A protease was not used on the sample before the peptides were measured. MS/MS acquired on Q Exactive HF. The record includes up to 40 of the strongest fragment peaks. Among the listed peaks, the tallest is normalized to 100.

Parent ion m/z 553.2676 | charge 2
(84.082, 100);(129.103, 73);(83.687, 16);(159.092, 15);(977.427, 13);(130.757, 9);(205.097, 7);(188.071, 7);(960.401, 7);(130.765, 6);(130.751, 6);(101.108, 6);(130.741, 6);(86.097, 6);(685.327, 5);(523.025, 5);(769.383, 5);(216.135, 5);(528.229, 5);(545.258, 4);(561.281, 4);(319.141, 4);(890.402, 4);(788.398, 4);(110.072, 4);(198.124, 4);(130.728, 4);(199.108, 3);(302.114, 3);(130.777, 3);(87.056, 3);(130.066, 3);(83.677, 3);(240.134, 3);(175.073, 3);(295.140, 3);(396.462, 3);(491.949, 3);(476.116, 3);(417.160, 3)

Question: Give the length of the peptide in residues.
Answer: Residue count: 9.

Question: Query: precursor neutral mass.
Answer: (m/z − 1.00728) × 2 = 1104.521 Da.

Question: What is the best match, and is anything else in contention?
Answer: KSAEEKNNW
Confidence: near certain, 99%

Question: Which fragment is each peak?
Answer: Imm-K-17 = 84.082, Imm-W = 159.092, y8 = 977.427, y1 = 205.097, y8-17 = 960.401, a1 = 101.108, b7-18 = 769.383, b2 = 216.135, b5-17 = 528.229, b5 = 545.258, y4 = 561.281, y2 = 319.141, y7 = 890.402, b2-18 = 198.124, b2-17 = 199.108, y2-17 = 302.114, Imm-N = 87.056, SAEE internal = 417.160

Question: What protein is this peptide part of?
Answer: Son of sevenless homolog 1 (SOS1, Q07889), residues 529 to 537; the same sequence is also encoded elsewhere (other genes: 1).